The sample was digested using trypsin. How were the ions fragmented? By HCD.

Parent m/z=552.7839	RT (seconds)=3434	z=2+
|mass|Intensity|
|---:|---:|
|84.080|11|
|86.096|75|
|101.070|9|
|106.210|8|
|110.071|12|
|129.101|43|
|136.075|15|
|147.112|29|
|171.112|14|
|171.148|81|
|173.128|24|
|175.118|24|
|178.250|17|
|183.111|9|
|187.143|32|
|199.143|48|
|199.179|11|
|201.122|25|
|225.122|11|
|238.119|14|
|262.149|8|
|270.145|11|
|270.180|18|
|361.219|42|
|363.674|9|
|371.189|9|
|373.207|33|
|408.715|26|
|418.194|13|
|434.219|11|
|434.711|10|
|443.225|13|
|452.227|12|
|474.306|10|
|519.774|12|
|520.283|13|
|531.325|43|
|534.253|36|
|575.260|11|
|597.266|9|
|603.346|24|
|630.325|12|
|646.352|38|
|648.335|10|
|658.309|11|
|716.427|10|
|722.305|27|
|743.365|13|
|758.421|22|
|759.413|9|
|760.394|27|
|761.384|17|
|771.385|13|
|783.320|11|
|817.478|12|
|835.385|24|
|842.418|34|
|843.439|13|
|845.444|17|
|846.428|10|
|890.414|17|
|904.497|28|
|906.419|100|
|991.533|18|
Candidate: VVALM[Oxidation]SDPEK (99%)
Modifications: oxidation on M5
Formula: C47H81N11O17S
Theoretical neutral mass: 1103.5533 Da
Intensity explained: 41%
Observed mass: 1103.553 Da
Identified fragments:
mz,ion
84.080,immonium K-NH3
86.096,immonium L/I
129.101,y1-H2O
147.112,y1
171.148,a2
199.143,b2
270.180,b3
373.207,y3
418.194,y7^2
575.260,y5
722.305,y6
771.385,y7-CH4SO
835.385,y7
842.418,y8-CH4SO
906.419,y8
Probably co-isolated: ISSTIVAQSAK [z=2] - b2 201.122, y6 603.346, y7 716.427, y8 817.478, y10 991.533